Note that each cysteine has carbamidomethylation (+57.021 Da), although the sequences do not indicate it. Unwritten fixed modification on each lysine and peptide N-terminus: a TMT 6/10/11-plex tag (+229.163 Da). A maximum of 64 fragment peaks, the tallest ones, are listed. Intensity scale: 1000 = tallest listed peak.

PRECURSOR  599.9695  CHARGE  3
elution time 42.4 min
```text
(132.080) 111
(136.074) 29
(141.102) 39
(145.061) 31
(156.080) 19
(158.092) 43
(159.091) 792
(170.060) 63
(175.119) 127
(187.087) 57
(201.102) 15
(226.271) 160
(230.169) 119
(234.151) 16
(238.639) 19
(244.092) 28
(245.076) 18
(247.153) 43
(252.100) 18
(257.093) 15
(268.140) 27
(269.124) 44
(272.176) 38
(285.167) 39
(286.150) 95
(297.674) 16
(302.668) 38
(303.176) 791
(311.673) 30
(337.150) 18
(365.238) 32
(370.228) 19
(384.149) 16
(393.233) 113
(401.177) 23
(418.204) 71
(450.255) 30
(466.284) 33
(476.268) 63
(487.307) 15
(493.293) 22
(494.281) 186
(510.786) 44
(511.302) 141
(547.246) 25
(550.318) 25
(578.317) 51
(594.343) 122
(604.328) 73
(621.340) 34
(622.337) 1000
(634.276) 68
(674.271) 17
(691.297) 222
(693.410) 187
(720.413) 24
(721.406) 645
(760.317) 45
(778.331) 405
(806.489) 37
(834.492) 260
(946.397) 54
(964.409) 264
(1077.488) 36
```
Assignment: YTQVLWSGSEDQR
P(correct): 0.99
Mods: only the fixed ones
Mass error: -1.6 ppm
Share of listed intensity explained: 83%
Bond coverage: 12 of 12
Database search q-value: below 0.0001
From protein: Integrin alpha-3 (ITGA3, P26006)
Position in protein: 144-156
Measured neutral mass: 1796.887 Da
Annotated peaks:
m/z 175.119: y1
m/z 303.176: y2
m/z 418.204: y3
m/z 547.246: y4
m/z 634.276: y5
m/z 691.297: y6
m/z 778.331: y7
m/z 964.409: y8
m/z 1077.488: y9
m/z 393.233: b1
m/z 494.281: b2
m/z 622.337: b3
m/z 721.406: b4
m/z 834.492: b5
m/z 158.092: y1-NH3
m/z 285.167: y2-H2O
m/z 286.150: y2-NH3
m/z 401.177: y3-NH3
m/z 674.271: y6-NH3
m/z 337.150: y6-H2O++
m/z 760.317: y7-H2O
m/z 946.397: y8-H2O
m/z 476.268: b2-H2O
m/z 604.328: b3-H2O
m/z 365.238: a1
m/z 466.284: a2
m/z 594.343: a3
m/z 693.410: a4
m/z 145.061: int(SG)
m/z 244.092: int(DQ)
m/z 245.076: int(ED)
m/z 136.074: immonium Y
m/z 159.091: immonium W
m/z 230.169: tag ion

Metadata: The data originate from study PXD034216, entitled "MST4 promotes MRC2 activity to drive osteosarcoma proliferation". Organism of origin: Homo sapiens. Cell pellets lysed in SDT buffer, FASP trypsin digestion, TMT 6-plex labelling, high-pH reverse-phase fractionation, nanoLC C18 separation, Orbitrap data-dependent top10 HCD acquisition in positive mode. Recorded for this sample: strain: SaOS-2; material: osteosarcoma cells; tmt mix: MST4 overexpression and empty vector control, three replicates each. Digestion of the proteins employed trypsin. Note that the data were acquired on Orbitrap Fusion with HCD fragmentation.